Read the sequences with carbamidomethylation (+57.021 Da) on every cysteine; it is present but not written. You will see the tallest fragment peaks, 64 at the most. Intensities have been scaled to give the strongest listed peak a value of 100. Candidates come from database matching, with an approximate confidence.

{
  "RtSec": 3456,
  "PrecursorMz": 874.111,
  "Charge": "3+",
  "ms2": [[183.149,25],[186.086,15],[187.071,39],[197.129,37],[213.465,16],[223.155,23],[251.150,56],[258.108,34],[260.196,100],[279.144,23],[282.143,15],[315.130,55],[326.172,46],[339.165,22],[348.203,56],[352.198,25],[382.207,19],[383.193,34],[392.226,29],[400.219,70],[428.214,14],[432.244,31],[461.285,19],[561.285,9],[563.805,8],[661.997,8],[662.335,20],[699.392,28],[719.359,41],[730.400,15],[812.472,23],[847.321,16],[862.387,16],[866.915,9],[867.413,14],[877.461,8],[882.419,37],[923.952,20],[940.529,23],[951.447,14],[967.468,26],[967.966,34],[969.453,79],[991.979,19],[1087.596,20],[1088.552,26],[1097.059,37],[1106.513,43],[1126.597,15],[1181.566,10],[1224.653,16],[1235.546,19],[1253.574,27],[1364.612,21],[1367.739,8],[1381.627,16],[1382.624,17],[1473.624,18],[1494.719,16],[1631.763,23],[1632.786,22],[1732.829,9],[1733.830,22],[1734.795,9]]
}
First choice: GAEGLPIHLTHIQFHSYGTEGDLK - 98%
Modified residues: none | Chemical formula: C118H178N32O36 | Theoretical neutral mass: 2619.3082 Da | Bond coverage: 17 of 23 | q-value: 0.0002 | Source protein: Formylmethanofuran dehydrogenase, subunit A (SAMN04488557_3754, A0A1I7NVB7) | Residues: 254-277 | Order not shown by the fragments: G1-E3, P6-I7, H8-L9, G21-D22, L23-K24
Peak assignments:
mz,ion
260.196,y2 +LK
432.244,y4 +GD
561.285,y5 +E
662.335,y6 +T
719.359,y7 +G
882.419,y8 +Y
969.453,y9 +S
1106.513,y10 +H
1253.574,y11 +F
1381.627,y12 +Q
1494.719,y13 +I
1631.763,y14 +H
1732.829,y15 +T
866.915,y15(2+)
991.979,y17(2+) +HL
1097.059,y19(2+) +PI
258.108,b3 +GAE
315.130,b4 +G
428.214,b5 +L
1126.597,b11
563.805,b11(2+)
1367.739,b13 +IQ
951.447,y9-H2O
1364.612,y12-NH3
1088.552,y19-NH3(2+)
400.219,a5
187.071,internal-EG
223.155,internal-IH-CO
251.150,internal-IH
348.203,internal-PIH
352.198,internal-HLT
461.285,internal-LPIH
699.392,internal-PIHLTH
867.413,y15(2+) M+1
1382.624,y12 M+1

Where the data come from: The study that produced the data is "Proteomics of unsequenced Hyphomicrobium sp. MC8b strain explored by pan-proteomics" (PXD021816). The sample material stems from Hyphomicrobium sp. MC8b. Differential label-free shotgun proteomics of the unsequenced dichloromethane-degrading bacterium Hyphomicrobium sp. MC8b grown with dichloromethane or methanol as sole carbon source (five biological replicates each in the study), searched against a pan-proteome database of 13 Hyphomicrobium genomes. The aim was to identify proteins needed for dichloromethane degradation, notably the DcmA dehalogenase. Proteolysis: trypsin. Acquired on Q Exactive HF.